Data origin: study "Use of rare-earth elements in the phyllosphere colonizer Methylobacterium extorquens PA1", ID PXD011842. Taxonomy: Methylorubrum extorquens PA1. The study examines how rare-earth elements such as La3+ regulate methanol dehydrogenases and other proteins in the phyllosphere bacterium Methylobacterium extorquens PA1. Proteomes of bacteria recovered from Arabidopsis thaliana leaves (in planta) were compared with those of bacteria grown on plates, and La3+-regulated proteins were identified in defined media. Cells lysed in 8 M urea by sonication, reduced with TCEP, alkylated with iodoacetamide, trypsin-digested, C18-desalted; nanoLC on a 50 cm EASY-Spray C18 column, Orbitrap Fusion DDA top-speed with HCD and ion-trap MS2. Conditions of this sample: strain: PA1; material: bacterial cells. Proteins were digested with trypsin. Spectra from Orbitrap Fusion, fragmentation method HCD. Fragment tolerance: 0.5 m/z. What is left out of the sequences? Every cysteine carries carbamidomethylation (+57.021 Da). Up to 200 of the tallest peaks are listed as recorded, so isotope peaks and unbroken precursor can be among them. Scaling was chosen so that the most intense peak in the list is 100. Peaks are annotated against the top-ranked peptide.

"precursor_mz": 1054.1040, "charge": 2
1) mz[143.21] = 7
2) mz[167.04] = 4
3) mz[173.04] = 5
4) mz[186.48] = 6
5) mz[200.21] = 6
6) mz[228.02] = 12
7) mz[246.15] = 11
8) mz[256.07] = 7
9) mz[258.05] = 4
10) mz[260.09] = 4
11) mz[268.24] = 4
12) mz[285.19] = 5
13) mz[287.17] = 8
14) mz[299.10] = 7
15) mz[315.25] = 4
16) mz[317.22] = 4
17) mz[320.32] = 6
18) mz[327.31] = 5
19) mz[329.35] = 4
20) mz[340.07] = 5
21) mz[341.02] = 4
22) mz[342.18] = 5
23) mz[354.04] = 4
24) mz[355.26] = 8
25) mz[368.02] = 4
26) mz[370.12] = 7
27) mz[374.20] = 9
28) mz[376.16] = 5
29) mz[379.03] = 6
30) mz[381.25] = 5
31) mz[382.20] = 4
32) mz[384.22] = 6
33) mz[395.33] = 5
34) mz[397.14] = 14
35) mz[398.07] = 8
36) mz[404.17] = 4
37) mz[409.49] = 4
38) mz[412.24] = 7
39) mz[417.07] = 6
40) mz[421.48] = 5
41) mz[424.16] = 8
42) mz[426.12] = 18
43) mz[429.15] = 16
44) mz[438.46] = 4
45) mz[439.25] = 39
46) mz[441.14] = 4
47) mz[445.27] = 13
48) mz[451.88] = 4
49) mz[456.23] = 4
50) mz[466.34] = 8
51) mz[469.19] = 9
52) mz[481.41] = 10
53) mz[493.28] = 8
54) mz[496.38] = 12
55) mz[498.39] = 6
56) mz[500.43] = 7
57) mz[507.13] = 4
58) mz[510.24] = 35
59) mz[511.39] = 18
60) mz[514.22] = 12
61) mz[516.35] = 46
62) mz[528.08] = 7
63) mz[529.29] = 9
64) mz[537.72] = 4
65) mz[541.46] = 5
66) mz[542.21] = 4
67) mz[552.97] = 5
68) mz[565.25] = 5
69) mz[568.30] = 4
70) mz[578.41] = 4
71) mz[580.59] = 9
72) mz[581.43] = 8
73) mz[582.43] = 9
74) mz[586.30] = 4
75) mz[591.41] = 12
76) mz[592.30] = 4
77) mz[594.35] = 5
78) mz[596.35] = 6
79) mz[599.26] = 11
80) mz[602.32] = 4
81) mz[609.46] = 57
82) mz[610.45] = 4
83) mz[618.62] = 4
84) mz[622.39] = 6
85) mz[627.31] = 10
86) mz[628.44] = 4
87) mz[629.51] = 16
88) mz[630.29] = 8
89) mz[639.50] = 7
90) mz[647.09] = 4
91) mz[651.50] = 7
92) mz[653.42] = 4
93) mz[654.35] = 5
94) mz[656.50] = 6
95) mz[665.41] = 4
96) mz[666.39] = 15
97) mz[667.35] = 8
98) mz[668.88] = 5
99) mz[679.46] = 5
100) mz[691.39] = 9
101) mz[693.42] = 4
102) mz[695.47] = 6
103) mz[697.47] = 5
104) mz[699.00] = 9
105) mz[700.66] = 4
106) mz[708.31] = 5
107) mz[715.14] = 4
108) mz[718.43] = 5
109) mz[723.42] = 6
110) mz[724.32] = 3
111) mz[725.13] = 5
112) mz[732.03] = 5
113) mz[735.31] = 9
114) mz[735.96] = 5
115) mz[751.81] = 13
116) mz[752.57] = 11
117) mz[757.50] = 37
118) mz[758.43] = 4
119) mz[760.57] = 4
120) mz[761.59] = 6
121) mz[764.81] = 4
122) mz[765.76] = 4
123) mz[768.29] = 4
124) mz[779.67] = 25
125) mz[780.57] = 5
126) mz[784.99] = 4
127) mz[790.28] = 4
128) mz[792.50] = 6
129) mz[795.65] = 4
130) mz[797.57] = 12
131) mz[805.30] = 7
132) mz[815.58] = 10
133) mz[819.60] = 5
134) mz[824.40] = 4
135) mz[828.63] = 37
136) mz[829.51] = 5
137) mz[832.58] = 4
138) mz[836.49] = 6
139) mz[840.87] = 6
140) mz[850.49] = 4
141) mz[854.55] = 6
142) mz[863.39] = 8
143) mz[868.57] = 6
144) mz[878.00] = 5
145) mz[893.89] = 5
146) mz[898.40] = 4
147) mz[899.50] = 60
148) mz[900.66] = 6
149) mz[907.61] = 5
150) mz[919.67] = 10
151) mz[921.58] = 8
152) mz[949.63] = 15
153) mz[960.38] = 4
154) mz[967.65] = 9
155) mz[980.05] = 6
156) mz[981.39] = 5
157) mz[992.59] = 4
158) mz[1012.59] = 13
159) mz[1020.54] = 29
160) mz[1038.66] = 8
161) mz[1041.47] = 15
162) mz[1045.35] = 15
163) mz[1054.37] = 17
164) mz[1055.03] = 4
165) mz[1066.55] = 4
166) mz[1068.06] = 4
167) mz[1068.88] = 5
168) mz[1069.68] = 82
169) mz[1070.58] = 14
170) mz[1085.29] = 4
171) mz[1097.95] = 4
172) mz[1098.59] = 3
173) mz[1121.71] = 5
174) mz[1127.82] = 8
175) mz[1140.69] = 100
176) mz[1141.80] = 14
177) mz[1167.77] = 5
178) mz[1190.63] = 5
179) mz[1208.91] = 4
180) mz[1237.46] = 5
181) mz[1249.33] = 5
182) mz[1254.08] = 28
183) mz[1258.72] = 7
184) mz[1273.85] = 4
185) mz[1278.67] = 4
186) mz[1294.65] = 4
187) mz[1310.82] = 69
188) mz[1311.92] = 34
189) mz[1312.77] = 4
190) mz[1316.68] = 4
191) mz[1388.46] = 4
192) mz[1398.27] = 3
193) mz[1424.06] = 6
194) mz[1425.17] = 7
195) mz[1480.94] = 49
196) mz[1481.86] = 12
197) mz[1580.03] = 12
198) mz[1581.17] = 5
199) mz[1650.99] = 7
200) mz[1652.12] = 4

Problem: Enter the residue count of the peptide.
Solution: 26 residues long.

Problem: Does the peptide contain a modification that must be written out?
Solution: None.

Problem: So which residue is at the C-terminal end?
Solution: Arginine [R].

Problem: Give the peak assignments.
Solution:
mz,ion
246.15,y(2)
317.22,y(3)
374.20,y(4)
445.27,y(5)
516.35,y(6)
629.51,y(7)
757.50,y(9)
828.63,y(10)
899.50,y(11)
1012.59,y(12)
1069.68,y(13)
1140.69,y(14)
1310.82,y(16)
1480.94,y(18)
1580.03,y(19)
1650.99,y(20)
627.31,b(8)
797.57,b(10)
854.55,b(11)
967.65,b(12)
1038.66,b(13)
498.39,y(6)-H2O
439.25,b(6)-H2O
510.24,b(7)-H2O
609.46,b(8)-H2O
666.39,b(9)-H2O
836.49,b(11)-H2O
949.63,b(12)-H2O
143.21,a(2)
200.21,a(3)
500.43,a(7)
1045.35,p-H2O²⁺
610.45,b(8)-H2O isotope
628.44,b(8) isotope
667.35,b(9)-H2O isotope
758.43,y(9) isotope
829.51,y(10) isotope
900.66,y(11) isotope
1070.58,y(13) isotope
1141.80,y(14) isotope
1311.92,y(16) isotope
1481.86,y(18) isotope
1581.17,y(19) isotope
1652.12,y(20) isotope

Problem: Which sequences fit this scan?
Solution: GIGTGAAVGLGIAGLAAGAIAAGAAR
Confidence in the match: very high, 99%